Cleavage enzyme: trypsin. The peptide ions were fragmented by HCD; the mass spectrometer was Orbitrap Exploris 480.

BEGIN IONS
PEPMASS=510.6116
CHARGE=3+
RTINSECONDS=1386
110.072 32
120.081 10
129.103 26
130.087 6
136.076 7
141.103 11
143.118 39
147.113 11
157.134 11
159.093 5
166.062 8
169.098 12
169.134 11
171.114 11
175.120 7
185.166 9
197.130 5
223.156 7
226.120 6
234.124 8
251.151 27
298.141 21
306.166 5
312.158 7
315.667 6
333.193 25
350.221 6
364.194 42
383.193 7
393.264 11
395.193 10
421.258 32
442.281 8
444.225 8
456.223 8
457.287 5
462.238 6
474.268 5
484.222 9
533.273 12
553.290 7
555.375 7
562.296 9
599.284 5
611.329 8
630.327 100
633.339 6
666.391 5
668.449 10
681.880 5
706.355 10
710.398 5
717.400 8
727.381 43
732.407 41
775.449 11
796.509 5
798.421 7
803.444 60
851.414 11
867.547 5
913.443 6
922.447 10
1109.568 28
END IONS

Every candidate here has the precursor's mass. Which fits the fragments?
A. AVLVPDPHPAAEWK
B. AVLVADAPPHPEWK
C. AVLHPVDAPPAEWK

Final answer: C, AVLHPVDAPPAEWK. Series b and y, matched ions: 5 for A, 4 for B and 15 for C.

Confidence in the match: 0.99
Fragment matches:
147.113,y1 +K
333.193,y2 +W
462.238,y3 +E
533.273,y4 +A
630.327,y5 +P
315.667,y5^2+
727.381,y6 +P
364.194,y6^2+
798.421,y7 +A
913.443,y8 +D
1109.568,y10 +PV
171.114,b2 +AV
421.258,b4 +LH
732.407,b7 +PVD
803.444,b8 +A
129.103,y1-18
130.087,y1-17
444.225,y3-18
143.118,a2
393.264,a4
775.449,a8
141.103,int(AP-28)
169.098,int(AP)
169.134,int(PV-28)
197.130,int(PV)
223.156,int(LH-28)
251.151,int(LH)
298.141,int(PAE)
312.158,int(PVD)
350.221,int(VLH)
383.193,int(PVDA)
395.193,int(PPAE)
484.222,int(PAEW)
110.072,Imm-H
159.093,Imm-W
Further peaks fit a co-eluting peptide: GPAQIIPAVR [z=2] - y1 175.120, b3 226.120, y4 442.281, y6 668.449, y7 796.509, y8 867.547